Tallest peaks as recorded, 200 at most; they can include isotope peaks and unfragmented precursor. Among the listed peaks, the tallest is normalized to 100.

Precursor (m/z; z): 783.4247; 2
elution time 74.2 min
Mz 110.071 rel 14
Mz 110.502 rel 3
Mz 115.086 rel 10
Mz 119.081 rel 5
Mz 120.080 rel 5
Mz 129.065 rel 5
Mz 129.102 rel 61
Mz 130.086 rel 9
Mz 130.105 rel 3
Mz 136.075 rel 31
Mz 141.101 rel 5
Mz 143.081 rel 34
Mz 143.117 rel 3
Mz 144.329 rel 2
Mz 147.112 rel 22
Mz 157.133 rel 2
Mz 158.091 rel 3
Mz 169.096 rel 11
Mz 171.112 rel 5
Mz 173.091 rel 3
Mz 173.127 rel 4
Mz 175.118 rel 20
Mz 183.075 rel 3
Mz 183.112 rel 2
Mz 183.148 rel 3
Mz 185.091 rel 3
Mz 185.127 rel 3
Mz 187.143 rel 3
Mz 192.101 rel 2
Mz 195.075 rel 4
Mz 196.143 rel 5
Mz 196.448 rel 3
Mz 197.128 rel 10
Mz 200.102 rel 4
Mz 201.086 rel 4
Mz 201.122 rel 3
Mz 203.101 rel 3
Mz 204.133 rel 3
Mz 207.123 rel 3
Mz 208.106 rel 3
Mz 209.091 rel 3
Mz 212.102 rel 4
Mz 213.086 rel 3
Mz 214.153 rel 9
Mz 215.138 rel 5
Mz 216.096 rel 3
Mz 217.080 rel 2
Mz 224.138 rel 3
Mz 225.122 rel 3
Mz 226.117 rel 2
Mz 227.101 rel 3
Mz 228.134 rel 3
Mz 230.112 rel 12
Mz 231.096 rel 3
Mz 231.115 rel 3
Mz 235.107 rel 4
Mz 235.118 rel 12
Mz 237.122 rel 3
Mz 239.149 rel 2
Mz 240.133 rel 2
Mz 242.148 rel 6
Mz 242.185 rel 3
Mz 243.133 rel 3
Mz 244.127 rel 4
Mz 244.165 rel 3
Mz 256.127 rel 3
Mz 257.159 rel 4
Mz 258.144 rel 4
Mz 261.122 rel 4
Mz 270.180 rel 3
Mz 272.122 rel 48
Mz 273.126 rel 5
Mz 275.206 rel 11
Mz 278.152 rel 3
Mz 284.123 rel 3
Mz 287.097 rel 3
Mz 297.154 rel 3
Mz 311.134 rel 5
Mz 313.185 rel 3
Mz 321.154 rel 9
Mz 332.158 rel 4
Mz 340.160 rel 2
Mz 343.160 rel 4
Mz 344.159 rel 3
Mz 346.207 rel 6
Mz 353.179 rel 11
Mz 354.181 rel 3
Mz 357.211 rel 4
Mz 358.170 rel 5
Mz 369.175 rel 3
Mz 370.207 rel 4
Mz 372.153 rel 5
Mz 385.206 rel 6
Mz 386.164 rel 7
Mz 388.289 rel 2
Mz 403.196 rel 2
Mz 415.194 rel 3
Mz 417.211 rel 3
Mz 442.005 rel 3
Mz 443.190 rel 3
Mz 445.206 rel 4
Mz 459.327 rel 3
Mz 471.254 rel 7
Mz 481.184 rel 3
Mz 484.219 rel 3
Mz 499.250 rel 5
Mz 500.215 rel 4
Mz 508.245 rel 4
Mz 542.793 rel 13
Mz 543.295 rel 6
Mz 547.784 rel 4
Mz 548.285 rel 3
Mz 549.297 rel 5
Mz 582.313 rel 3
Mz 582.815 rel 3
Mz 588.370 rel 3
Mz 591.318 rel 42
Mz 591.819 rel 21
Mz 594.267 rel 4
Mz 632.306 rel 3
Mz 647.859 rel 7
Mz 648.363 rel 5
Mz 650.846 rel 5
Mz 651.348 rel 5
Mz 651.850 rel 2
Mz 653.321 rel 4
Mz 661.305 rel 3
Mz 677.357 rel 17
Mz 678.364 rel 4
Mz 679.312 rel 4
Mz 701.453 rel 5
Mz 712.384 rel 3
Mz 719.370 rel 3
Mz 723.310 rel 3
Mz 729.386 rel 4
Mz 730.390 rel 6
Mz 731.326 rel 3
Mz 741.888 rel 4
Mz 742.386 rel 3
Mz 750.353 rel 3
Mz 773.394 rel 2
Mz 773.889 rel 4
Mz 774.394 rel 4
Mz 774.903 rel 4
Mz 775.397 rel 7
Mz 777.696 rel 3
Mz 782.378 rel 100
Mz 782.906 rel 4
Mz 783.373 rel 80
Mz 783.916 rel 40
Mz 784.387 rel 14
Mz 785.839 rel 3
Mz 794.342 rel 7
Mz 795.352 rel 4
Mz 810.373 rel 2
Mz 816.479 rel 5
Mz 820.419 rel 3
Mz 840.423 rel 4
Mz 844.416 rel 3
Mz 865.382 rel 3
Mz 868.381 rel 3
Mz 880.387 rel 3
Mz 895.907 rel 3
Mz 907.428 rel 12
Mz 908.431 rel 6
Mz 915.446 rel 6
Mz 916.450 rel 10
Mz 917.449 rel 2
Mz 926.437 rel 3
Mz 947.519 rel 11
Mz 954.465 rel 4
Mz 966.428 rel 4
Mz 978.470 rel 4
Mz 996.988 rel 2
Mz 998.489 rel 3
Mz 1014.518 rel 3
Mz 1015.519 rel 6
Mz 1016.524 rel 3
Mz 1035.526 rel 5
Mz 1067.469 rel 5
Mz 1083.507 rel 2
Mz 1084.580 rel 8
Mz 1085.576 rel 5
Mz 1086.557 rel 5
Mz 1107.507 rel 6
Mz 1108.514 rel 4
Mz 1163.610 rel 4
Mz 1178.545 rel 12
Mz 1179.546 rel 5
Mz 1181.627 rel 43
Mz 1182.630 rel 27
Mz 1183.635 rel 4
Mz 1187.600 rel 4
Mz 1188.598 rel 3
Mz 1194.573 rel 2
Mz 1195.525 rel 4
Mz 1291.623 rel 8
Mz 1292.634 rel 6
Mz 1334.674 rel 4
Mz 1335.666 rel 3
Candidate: AAELPHMDIEALKK, probability 99%
Mods: none | Formula: C69H116N18O21S | Calculated mass: 1564.8283 Da | Mass error: +4.2 ppm | Matched intensity: 37% | Cleavages seen: 12 of 13 | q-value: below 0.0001 | Source protein: Ribosomal protein (RPL10A, A0A671YH18) | Protein positions: 78-91
Ions assigned:
imm H: 110.071
a2+: 115.086
y1-H2O+: 129.102
y1-NH3+: 130.086
y1-H2O+ iso1: 130.105
b2+: 143.081
y1+: 147.112
a3+: 244.127
b3+: 272.122
b3+ iso1: 273.126
y2+: 275.206
a4+: 357.211
b4+: 385.206
y3+: 388.289
y4+: 459.327
internal PHMD: 481.184
y9++: 542.793
y9++ iso1: 543.295
y10-H2O++: 582.313
y10-H2O++ iso1: 582.815
y5+: 588.370
y10++: 591.318
y10++ iso1: 591.819
internal PHMDI: 594.267
y11++: 647.859
y11++ iso1: 648.363
y6+: 701.453
y12++: 712.384
internal PHMDIE: 723.310
b7+: 750.353
y7+: 816.479
b8+: 865.382
y8+: 947.519
b9+: 978.470
y9+: 1084.580
y9+ iso1: 1085.576
b10+: 1107.507
b10+ iso1: 1108.514
y10-H2O+: 1163.610
b11+: 1178.545
b11+ iso1: 1179.546
y10+: 1181.627
y10+ iso1: 1182.630
y10+ iso2: 1183.635
b12+: 1291.623
b12+ iso1: 1292.634
Probable co-eluting peptide: QLQM[+15.9949]VQAQLTEMK/2 at m/z 782.40, with b2+ 242.148, y2+ 278.152, b3+ 370.207, y4+ 508.245, y7+ 820.419, y10+ 1194.573

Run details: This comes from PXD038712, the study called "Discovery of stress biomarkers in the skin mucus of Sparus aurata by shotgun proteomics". Species sampled: Sparus aurata. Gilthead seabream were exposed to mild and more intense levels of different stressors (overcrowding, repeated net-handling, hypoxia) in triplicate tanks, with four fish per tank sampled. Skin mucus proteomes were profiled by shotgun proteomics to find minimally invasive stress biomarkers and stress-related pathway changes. The sample: material: skin mucus; treatment: hypoxia. Digestion protease: trypsin. Measured on Q Exactive.